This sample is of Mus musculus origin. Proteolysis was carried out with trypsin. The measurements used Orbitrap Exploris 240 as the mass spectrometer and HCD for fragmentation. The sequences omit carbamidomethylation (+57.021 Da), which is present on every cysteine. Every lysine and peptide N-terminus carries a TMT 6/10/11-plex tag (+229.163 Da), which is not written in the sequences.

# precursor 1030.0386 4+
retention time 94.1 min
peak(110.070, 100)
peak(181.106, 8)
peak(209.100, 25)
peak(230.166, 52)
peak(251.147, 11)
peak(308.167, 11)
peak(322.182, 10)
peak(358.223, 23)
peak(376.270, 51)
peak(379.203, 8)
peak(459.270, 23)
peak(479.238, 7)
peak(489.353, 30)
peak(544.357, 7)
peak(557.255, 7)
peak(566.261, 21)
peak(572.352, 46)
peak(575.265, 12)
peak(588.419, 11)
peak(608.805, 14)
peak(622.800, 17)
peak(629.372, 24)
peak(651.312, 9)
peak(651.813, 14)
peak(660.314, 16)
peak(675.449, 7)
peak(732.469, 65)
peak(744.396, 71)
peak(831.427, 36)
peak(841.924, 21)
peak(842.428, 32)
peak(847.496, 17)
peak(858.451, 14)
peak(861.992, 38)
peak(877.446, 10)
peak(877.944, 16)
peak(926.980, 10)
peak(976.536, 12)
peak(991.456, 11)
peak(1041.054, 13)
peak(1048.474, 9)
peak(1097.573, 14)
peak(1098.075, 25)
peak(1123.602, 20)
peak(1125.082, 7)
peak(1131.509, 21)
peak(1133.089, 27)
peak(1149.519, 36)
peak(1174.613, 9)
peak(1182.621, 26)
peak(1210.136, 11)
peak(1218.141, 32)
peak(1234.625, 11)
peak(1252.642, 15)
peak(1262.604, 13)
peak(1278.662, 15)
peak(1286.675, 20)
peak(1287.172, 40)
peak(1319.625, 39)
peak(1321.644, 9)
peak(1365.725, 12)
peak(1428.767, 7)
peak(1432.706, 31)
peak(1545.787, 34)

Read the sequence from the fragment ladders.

The precursor's neutral mass is 4116.125 Da, given m/z 1030.0386 and charge 4+.

Here is the y series, read from the C-terminus and starting from water plus a proton (19.018):
y1 376.270: +357.252 = K(+229.16)
y2 489.353: +113.083 = L/I
y3 588.419: +99.066 = V
y4 675.449: +87.030 = S
y5 732.469: +57.020 = G
y6 847.496: +115.027 = D
y7 976.536: +129.040 = E
y8 1123.602: +147.066 = F
y9 1252.642: +129.040 = E
y10 1365.725: +113.083 = L/I
Spacing between the final y ion and MH+: 2751.41 = a gap of unknown composition

The b series goes from the N-terminus, and its starting value is a proton (1.007):
b1 358.223: +357.216 = Q with the terminal +229.16
b2 459.270: +101.047 = T
b3 572.352: +113.082 = L/I
b4 629.372: +57.020 = G
b5 744.396: +115.024 = a gap consistent with D
b6 831.427: +87.031 = S
b7 991.456: +160.029 = C(+57.02)
b8 1048.474: +57.018 = G
b9 1149.519: +101.045 = T
b10 1262.604: +113.085 = L/I
b11 1319.625: +57.021 = G
b12 1432.706: +113.081 = L/I
b13 1545.787: +113.081 = L/I

Across the two ladders, b 1545.787 to the complement of y 1365.725: 1206.63 = a gap of unknown composition

Together the steps give QTLG{115.024}SCGTLGLL{1206.63}LEFEDGSVLK, with each open stretch written as its mass. L = Leu or Ile.

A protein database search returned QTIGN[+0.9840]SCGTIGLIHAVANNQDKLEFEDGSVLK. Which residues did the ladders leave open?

N[+0.9840] weighs 115.027, for the gap of 115.024.
HAVANNQDK[+229.1629] weighs 1206.631, for the gap of 1206.63.
Peptide mass: 4116.177 Da (calculated).

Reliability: 0.99
Fragment annotation:
m/z 110.070: H immonium
m/z 181.106: internal HA-CO
m/z 209.100: internal HA
m/z 230.166: whole tag
m/z 251.147: internal IH
m/z 308.167: internal HAV
m/z 322.182: internal IHA
m/z 358.223: b1
m/z 376.270: y1
m/z 379.203: internal HAVA
m/z 459.270: b2
m/z 489.353: y2
m/z 544.357: a3
m/z 572.352: b3
m/z 588.419: y3
m/z 629.372: b4
m/z 675.449: y4
m/z 732.469: y5
m/z 744.396: b5
m/z 831.427: b6
m/z 841.924: b14 2+
m/z 842.428: b14 2+ isotope
m/z 847.496: y6
m/z 861.992: y11 2+
m/z 877.446: b15 2+
m/z 877.944: b15 2+ isotope
m/z 926.980: b16 2+
m/z 976.536: y7
m/z 991.456: b7
m/z 1048.474: b8
m/z 1097.573: y15 2+
m/z 1098.075: y15 2+ isotope
m/z 1123.602: y8
m/z 1131.509: b9-H2O
m/z 1133.089: y16 2+
m/z 1149.519: b9
m/z 1182.621: y17 2+
m/z 1218.141: y18 2+
m/z 1234.625: y9-H2O
m/z 1252.642: y9
m/z 1262.604: b10
m/z 1286.675: y19 2+
m/z 1287.172: y19 2+ isotope
m/z 1319.625: b11
m/z 1365.725: y10
m/z 1432.706: b12
m/z 1545.787: b13